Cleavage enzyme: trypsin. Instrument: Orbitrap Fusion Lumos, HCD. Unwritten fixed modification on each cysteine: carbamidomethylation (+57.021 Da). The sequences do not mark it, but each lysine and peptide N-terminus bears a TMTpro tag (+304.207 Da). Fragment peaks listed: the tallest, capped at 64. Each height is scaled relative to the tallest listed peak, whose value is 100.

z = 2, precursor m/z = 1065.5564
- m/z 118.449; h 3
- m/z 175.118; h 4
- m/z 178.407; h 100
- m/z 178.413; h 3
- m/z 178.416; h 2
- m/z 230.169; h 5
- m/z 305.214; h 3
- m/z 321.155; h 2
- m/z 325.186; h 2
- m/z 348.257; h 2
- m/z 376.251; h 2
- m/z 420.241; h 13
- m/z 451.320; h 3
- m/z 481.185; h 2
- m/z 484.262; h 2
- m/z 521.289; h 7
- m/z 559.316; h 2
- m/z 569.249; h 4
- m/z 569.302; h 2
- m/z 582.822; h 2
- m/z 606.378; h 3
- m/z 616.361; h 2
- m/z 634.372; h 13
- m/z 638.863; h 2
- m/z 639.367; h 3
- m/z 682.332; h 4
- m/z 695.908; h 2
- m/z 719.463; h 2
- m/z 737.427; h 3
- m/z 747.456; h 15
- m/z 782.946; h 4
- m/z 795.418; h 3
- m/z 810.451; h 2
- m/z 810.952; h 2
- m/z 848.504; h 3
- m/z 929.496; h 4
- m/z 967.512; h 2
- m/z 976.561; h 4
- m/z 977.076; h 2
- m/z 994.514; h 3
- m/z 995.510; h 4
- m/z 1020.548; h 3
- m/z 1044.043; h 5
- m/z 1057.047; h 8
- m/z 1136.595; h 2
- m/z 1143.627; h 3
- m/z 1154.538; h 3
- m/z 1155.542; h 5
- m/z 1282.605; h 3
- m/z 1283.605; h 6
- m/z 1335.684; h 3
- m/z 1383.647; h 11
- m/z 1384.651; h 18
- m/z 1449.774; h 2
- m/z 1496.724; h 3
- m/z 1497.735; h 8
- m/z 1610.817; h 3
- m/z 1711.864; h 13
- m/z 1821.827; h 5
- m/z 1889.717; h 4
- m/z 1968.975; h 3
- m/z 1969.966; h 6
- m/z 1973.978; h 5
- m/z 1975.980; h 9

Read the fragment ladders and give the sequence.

Precursor m/z = 1065.5564, charge = 2+, neutral mass = 2129.098 Da.

y ladder from the C-terminus, baseline water + proton = 19.018:
y1 175.118: +156.100 = R
y? 569.249: +394.131 = residues left unassigned
y? 682.332: +113.083 = L/I
y? 795.418: +113.086 = L/I
y? 994.514: +199.096 = possibly A + Q
y? 1154.538: +160.024 = C(+57.02)
y? 1282.605: +128.067 = Q
y? 1383.647: +101.042 = T
y? 1496.724: +113.077 = L/I
Mass difference, last y ion to MH+: 633.38 = residues left unassigned

b series | from N-terminus | start H+ (1.007):
b1 420.241: +419.234 = D with the terminal +304.21
b2 521.289: +101.048 = T
b3 634.372: +113.083 = L/I
b4 747.456: +113.084 = L/I
b5 848.504: +101.048 = T
b6 976.561: +128.057 = Q
b7 1136.595: +160.034 = C(+57.02)
b9 1335.684: +199.089 = possibly A + Q

Result: DTLLTQC<gap 199.089>LL<gap 394.131>R, incomplete where a mass is shown. Mass does not tell L from I, so L stands for either.

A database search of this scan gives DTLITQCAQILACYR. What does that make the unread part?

199.089 Da is AQ, whose residues add up to 199.096.
394.131 Da is AC[Carbamidomethyl]Y, whose residues add up to 394.131.
Total: 2129.093 Da calculated, 2129.098 Da from the precursor.

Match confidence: 0.99
Ion assignments:
mz,ion
175.118,y1
305.214,intact tag
321.155,y2-NH3
420.241,b1
481.185,y3-NH3
521.289,b2
569.249,y4
606.378,a3
616.361,b3-H2O
634.372,b3
682.332,y5
719.463,a4
747.456,b4
795.418,y6
848.504,b5
976.561,b6
994.514,y8
1057.047,parent-NH3(2+)
1136.595,b7
1154.538,y9
1282.605,y10
1335.684,b9
1383.647,y11
1384.651,y11+i
1496.724,y12